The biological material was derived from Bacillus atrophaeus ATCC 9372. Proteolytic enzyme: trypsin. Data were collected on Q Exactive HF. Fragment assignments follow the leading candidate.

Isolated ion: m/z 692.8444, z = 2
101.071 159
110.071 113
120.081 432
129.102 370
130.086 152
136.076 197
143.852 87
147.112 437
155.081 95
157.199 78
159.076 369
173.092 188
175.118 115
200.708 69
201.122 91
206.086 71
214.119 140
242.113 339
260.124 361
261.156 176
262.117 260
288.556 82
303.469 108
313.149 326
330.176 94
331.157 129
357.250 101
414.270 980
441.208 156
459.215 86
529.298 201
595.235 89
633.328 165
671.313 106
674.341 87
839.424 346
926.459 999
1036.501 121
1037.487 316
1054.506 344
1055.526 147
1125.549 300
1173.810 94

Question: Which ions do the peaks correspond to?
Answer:
147.112,y1
357.250,y3
414.270,y4
529.298,y5
839.424,y7
926.459,y8
1054.506,y9
1125.549,y10
159.076,b2
260.124,b3
331.157,b4
459.215,b5
129.102,y1-H2O
130.086,y1-NH3
674.341,y6-H2O
1036.501,y9-H2O
1037.487,y9-NH3
242.113,b3-H2O
313.149,b4-H2O
441.208,b5-H2O
155.081,int. GP
173.092,int. TA
101.071,imm. Q
120.081,imm. F
136.076,imm. Y

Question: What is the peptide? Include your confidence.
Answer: TGTAQSFYDGPIK - 0.99

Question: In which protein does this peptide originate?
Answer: serine-type D-Ala-D-Ala carboxypeptidase (BATR1942_10815, A0ABM5LZE6), residues 616 to 628.

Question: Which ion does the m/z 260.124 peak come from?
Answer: The peak at m/z 260.124 belongs to b3, i.e. the first 3 residues (TGT), charge 1+.